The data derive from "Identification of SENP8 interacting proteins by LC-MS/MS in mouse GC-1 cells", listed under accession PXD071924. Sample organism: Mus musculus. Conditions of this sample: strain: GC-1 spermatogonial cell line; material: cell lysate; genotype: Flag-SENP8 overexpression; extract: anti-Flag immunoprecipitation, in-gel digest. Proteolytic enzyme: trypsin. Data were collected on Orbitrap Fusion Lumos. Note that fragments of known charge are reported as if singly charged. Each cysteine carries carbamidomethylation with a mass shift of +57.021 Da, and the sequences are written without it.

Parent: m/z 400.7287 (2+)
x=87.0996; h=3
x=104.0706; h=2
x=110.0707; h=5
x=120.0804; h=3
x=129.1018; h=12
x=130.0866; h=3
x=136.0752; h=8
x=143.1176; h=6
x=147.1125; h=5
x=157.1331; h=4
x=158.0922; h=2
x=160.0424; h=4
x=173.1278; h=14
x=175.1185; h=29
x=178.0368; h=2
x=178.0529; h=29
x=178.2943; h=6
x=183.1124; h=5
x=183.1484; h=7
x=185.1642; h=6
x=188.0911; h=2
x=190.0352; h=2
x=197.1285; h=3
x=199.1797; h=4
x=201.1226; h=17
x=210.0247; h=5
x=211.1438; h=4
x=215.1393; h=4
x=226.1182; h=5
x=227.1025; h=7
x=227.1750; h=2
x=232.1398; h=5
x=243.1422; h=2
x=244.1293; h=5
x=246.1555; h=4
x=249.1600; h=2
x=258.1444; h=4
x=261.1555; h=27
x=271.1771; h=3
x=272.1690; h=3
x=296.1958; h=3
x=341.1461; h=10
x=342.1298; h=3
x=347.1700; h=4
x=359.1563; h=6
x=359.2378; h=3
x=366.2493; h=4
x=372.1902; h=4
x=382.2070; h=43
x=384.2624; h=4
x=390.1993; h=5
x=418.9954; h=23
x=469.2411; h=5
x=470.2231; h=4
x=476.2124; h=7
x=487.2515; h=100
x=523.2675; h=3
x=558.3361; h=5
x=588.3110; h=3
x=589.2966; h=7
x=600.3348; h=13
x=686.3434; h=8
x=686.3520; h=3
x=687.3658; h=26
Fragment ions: 147.11 y1 | 261.16 y2 | 390.20 y3 | 487.25 y4 | 244.13 y4(2+) | 600.33 y5 | 687.37 y6 | 201.12 b2 | 129.10 y1-H2O | 130.09 y1-NH3 | 372.19 y3-H2O | 469.24 y4-H2O | 470.22 y4-NH3 | 183.11 b2-H2O | 296.20 b3-H2O | 173.13 a2 | 183.15 internal IP-CO | 211.14 internal IP | 227.10 internal PE | 341.15 internal PEN
Rank 1: ISIPENK, high
Chemical formula: C35H61N9O12 | Calculated mass: 799.4440 Da | Precursor mass error: -1.4 ppm | Matched intensity: 49% | Backbone bonds with an ion: 6 of 6 | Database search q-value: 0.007 | Taxon: Mus musculus | Neutral mass: 799.443 Da | Stretches of unproven order: none